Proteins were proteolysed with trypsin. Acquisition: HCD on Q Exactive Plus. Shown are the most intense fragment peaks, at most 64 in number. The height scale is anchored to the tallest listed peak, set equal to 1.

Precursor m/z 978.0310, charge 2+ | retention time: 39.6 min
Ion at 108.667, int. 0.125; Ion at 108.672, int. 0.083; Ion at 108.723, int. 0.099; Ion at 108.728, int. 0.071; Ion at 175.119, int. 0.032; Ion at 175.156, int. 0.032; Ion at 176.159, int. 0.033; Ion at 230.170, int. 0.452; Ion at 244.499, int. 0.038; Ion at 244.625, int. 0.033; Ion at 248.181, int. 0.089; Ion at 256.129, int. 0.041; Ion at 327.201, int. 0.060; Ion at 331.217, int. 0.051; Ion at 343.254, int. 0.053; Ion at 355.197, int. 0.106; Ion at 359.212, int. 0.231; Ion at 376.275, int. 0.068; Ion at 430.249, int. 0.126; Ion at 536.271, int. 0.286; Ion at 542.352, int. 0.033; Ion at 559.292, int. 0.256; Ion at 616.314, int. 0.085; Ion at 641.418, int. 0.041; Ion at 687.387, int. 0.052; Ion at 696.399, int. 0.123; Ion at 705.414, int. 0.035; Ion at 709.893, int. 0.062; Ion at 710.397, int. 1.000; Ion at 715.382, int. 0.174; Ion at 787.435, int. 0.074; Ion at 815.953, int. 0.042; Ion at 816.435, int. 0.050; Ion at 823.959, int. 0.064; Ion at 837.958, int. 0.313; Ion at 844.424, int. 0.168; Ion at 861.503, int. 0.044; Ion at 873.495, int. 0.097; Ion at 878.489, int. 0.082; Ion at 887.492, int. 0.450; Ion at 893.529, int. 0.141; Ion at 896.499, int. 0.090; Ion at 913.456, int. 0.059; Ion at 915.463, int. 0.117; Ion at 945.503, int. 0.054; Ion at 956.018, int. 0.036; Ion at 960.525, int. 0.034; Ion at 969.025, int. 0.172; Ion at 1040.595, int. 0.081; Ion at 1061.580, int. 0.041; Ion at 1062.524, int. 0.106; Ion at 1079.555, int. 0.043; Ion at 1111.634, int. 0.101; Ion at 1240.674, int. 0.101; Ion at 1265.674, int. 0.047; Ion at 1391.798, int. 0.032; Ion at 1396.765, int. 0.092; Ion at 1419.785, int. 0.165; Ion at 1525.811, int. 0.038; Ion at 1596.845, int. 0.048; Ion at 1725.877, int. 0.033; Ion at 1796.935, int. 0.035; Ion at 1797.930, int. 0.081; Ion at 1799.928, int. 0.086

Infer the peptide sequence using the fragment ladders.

Converting the precursor at m/z 978.0310 (2+) to neutral mass gives 1954.047 Da.

y series, read from the C-terminus, beginning at water plus a proton (19.018):
y? 536.271: +517.253 = an unassigned stretch
y? 893.529: +357.258 = K(+229.16)
y? 1040.595: +147.066 = F
y? 1111.634: +71.039 = A
y? 1240.674: +129.040 = E
y? 1396.765: +156.091 = a mass that would fit R, or G + V
y? 1525.811: +129.046 = E
y? 1596.845: +71.034 = A
MH+ exceeds the last y ion by 358.21, corresponding to E with the terminal +229.16

From the N-terminus, the b series, with one proton (1.007) as its origin:
b1 359.212: +358.205 = E with the terminal +229.16
b2 430.249: +71.037 = A
b3 559.292: +129.043 = E
b4 616.314: +57.022 = G
b5 715.382: +99.068 = V
b6 844.424: +129.042 = E
b7 915.463: +71.039 = A
b8 1062.524: +147.061 = F
b9 1419.785: +357.261 = K(+229.16)
Step from the final b ion to the whole peptide (MH+ - H2O): 517.26 = an unassigned stretch

From these steps alone: [+229.1629]-EAEGVEAFK[+229.1629]<gap 517.253>.

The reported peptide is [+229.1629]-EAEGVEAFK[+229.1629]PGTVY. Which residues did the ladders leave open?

The gap of 517.253 is PGTVY, calculated 517.254.
Total: 1954.045 Da calculated, 1954.047 Da from the precursor.

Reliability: almost certain, 99%
Marked peaks:
mz,ion
230.170,tag ion
256.129,int(PGT)
331.217,a1+
355.197,int(PGTV)
359.212,b1+
430.249,b2+
536.271,y5+
559.292,b3+
616.314,b4+
687.387,a5+
705.414,int(EAFK[+229.1629])
710.397,b9++
715.382,b5+
787.435,b11++
816.435,a6+
837.958,b12++
844.424,b6+
878.489,b13-H2O++
887.492,b13++
893.529,y6+
915.463,b7+
969.025,precursor-H2O++
1040.595,y7+
1062.524,b8+
1111.634,y8+
1240.674,y9+
1391.798,a9+
1396.765,y11+
1419.785,b9+
1525.811,y12+
1596.845,y13+